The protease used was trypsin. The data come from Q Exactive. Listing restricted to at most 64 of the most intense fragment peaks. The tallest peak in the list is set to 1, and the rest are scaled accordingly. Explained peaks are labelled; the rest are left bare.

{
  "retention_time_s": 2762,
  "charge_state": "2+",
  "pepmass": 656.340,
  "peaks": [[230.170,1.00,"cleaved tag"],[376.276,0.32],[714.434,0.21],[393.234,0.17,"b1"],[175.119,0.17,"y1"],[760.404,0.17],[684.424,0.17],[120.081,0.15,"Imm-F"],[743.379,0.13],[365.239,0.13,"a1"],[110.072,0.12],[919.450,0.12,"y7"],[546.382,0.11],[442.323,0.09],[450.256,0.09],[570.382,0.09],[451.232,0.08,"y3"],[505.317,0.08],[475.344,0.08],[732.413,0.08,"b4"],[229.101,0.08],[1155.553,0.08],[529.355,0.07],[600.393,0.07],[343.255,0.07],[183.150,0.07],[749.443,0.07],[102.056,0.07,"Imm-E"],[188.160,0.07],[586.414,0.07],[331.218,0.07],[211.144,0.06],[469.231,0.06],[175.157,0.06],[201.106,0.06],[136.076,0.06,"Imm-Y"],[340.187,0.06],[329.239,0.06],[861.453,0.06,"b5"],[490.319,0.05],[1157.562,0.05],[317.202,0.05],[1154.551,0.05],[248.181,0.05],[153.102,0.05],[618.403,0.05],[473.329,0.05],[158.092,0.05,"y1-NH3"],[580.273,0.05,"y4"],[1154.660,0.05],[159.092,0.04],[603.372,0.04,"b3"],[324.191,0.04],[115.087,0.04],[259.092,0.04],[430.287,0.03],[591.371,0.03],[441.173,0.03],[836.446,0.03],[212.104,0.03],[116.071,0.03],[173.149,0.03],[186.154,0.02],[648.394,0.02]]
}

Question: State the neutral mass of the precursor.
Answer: It is 1310.665 Da, since (m/z − 1.00728) × 2 gives that value.

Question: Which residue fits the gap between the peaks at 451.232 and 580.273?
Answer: The observed gap, 129.041, agrees with the residue mass of glutamate (E), 129.043.

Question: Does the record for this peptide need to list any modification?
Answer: Yes. To report: a TMT 6/10/11-plex tag on the N-terminus.

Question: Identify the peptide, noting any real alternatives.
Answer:
1) (+229.16)-YPLEEFER - 0.98

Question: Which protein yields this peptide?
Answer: 4-aminobutyrate aminotransferase, mitochondrial isoform X1 (abat, A0AC58IH31), residues 253 to 260.

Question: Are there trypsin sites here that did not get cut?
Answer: Missed cleavages: none.

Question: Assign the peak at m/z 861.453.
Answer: mz=861.453; ion=b5; description=the first 5 residues (YPLEE), charge 1+